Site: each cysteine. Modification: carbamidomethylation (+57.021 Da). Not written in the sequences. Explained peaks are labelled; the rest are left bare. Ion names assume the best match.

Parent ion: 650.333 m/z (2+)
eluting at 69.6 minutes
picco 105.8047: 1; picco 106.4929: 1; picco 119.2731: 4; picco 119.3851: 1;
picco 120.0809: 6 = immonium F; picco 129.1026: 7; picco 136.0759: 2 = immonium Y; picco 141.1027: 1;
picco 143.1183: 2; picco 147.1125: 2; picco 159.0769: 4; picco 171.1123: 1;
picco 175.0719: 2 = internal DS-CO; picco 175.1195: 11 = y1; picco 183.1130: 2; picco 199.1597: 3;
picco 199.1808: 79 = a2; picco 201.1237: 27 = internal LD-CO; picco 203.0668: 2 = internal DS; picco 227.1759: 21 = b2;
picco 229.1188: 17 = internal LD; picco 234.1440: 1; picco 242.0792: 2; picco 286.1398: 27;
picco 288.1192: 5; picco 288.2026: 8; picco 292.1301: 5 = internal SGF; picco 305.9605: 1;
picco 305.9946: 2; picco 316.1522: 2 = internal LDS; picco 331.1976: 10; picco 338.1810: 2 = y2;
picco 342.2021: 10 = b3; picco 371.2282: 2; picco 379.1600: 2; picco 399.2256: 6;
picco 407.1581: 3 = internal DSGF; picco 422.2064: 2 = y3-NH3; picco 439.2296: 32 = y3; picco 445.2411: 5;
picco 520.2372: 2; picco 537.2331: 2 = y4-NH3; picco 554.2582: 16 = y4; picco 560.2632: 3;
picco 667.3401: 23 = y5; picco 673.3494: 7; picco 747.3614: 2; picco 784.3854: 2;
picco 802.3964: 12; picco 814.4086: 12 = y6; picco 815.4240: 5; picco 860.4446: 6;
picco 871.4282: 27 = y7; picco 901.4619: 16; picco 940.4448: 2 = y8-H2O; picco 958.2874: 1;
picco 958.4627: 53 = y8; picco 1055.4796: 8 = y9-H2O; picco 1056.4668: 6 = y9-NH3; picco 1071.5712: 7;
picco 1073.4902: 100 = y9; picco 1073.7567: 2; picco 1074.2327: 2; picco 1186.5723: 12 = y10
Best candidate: LLDSGFIDTYR
Estimated confidence: 99%
Calculated monoisotopic mass: 1298.6507 Da
Matched intensity: 74%
Protein: Exodeoxyribonuclease (exoA, Q18BK4)
Location: 177-187
Measured neutral mass: 1298.651 Da
Order taken from the database: none

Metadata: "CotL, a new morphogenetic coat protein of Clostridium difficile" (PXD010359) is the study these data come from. Source organism: Clostridioides difficile 630. Experimental condition: strain: 630; material: spores; extract: total spore proteins, urea 8 M. The protease here was trypsin. Data were collected with HCD fragmentation on Q Exactive HF.